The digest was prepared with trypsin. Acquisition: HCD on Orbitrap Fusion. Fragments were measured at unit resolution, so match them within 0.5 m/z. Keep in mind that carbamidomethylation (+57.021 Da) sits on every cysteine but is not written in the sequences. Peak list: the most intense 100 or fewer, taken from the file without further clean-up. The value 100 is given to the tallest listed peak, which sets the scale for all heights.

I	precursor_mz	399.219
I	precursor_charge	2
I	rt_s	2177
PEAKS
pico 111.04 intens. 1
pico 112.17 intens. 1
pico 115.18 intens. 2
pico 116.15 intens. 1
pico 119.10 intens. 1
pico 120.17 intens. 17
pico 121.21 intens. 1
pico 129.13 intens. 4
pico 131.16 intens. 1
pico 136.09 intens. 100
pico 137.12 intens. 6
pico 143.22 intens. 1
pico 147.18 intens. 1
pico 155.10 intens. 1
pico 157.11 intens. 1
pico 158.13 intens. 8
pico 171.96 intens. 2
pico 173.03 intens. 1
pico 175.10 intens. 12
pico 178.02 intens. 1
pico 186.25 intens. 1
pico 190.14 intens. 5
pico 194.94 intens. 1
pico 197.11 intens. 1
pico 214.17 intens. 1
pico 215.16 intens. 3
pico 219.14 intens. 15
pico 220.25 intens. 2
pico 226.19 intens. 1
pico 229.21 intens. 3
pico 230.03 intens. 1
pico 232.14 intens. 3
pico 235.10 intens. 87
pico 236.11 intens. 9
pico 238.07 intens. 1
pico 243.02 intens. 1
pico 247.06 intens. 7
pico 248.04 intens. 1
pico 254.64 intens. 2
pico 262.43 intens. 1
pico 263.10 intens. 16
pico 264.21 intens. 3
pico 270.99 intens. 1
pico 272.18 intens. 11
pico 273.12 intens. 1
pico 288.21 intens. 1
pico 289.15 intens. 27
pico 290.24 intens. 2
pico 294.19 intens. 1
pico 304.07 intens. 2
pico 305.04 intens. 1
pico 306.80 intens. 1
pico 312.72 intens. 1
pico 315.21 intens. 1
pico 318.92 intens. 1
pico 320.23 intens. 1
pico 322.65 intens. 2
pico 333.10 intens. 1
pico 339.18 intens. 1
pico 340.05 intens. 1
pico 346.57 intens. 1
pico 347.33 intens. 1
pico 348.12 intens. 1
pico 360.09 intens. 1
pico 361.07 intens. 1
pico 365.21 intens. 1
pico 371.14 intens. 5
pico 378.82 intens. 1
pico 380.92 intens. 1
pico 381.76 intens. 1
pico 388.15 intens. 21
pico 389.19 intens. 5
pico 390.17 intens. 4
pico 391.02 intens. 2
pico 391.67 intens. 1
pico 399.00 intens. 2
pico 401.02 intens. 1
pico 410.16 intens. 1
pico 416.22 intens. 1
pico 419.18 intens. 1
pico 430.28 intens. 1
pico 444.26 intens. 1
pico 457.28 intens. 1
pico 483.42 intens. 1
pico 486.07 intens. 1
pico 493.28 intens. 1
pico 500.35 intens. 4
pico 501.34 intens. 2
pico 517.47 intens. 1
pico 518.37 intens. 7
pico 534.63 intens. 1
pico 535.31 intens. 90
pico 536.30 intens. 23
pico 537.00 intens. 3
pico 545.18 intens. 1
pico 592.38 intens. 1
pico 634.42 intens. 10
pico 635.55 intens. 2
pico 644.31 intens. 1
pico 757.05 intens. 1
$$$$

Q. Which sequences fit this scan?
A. YVFVGGR (prob. 99%)

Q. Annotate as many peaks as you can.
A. y5 (535.31); a2 (235.10); y3 (289.15); y5 isotope (536.30); y4 (388.15); imm F (120.17); b2 (263.10); y1 (175.10); y3-NH3 (272.18); y6 (634.42); y1-NH3 (158.13); y4-NH3 (371.14); y4 isotope (389.19); y2-NH3 (215.16); y2 (232.14); y6 isotope (635.55)

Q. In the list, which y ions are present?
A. y1, y2, y3, y4, y5 and y6.